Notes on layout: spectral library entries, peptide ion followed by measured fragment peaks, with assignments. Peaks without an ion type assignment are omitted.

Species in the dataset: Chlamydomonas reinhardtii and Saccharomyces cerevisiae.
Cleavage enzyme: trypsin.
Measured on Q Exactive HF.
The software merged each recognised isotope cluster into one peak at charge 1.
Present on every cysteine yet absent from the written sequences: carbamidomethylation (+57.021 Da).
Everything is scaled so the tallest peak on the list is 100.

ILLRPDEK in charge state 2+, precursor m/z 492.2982
(70.066;19.3) = Imm-P,
(84.081;24.5) = Imm-K-NH3,
(86.097;100.0) = Imm-L/I,
(129.102;53.8) = y1-H2O,
(130.087;20.2) = y1-NH3,
(147.113;44.7) = y1,
(199.181;38.6) = a2,
(227.176;15.2) = b2,
(258.145;49.4) = y2-H2O,
(276.155;28.8) = y2,
(644.334;5.7) = y5,
(708.441;62.1) = b6,
(739.410;7.7) = y6-H2O,
(757.420;37.9) = y6,
(837.486;6.8) = b7,
(870.504;27.3) = y7,
(983.592;40.8) = precursor
Confidence: almost certain

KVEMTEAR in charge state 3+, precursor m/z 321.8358
(72.081;42.3) = Imm-V,
(74.061;39.3) = Imm-T,
(84.045;21.4) = Imm-E-H2O,
(84.081;100.0) = Imm-K-NH3,
(102.055;24.2) = Imm-E,
(104.053;32.9) = Imm-M,
(112.087;13.9) = Imm-R-NH3,
(158.092;23.9) = y1-NH3,
(175.119;74.5) = y1,
(246.156;71.5) = y2,
(357.212;24.6) = b3,
(375.197;32.2) = y3,
(476.248;12.4) = y4
Confidence: almost certain

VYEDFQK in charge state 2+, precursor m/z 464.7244
(72.081;87.1) = Imm-V,
(84.081;17.8) = Imm-K-NH3,
(101.071;7.5) = Imm-Q,
(120.081;20.6) = Imm-F,
(129.102;40.1) = y1-H2O,
(130.087;8.9) = y1-NH3,
(136.076;100.0) = Imm-Y,
(147.113;19.6) = y1,
(235.144;64.8) = a2,
(245.077;6.7) = int ED,
(257.161;8.4) = y2-H2O,
(258.144;12.8) = y2-NH3,
(263.139;7.4) = b2,
(275.171;11.5) = y2,
(276.135;9.9) = int FQ,
(408.143;7.7) = int YED,
(422.240;18.8) = y3,
(537.267;14.8) = y4,
(648.298;9.2) = y5-H2O,
(666.310;24.9) = y5,
(829.370;17.9) = y6
Confidence: almost certain

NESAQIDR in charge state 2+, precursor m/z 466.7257
(86.097;9.6) = Imm-L/I,
(87.056;17.3) = a1,
(88.040;49.1) = Imm-D,
(101.071;10.1) = Imm-Q,
(102.055;49.9) = Imm-E,
(158.093;12.1) = y1-NH3,
(175.119;62.1) = y1,
(216.098;63.6) = a2,
(226.082;28.0) = b2-H2O,
(227.066;9.5) = b2-NH3,
(244.093;36.6) = b2,
(287.136;9.6) = int SAQ,
(290.145;24.4) = y2,
(403.231;29.0) = y3,
(531.287;26.7) = y4,
(602.328;37.2) = y5,
(689.360;100.0) = y6
Confidence: almost certain